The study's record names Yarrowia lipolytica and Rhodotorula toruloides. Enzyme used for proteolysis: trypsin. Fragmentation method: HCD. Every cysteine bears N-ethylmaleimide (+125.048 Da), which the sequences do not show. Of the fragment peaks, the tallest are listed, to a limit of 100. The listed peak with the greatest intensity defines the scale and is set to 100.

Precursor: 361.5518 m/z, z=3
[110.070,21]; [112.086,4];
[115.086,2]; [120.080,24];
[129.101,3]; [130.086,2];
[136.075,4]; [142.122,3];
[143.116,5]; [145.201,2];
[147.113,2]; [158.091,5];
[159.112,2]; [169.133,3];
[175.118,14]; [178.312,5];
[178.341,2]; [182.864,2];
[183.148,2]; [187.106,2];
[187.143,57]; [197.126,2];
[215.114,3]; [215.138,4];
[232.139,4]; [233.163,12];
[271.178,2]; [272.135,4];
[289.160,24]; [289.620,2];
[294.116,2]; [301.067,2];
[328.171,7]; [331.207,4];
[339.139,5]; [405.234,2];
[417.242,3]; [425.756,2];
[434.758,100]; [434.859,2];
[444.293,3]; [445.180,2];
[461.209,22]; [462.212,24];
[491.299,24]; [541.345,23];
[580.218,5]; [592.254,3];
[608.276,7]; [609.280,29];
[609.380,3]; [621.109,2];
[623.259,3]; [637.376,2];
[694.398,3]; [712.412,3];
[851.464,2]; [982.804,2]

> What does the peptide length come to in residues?
10 residues.

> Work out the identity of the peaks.
175.118  y(1)
232.139  y(2)
331.207  y(3)
444.293  y(4)
541.345  y(5)
271.178  y(5)++
434.758  y(8)++
491.299  y(9)++
215.138  b(2)
158.091  y(1)-NH3
215.114  y(2)-NH3
197.126  b(2)-H2O
187.143  a(2)
328.171  int GNR
112.086  immonium R-NH3

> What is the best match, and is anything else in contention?
TLGNRPLVGR - 99%

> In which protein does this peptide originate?
Xanthine phosphoribosyltransferase (Rt10032_c01g0081, A0A511K9B5, Rhodotorula toruloides), residues 115 to 124 (other genes whose proteins hold it: 3).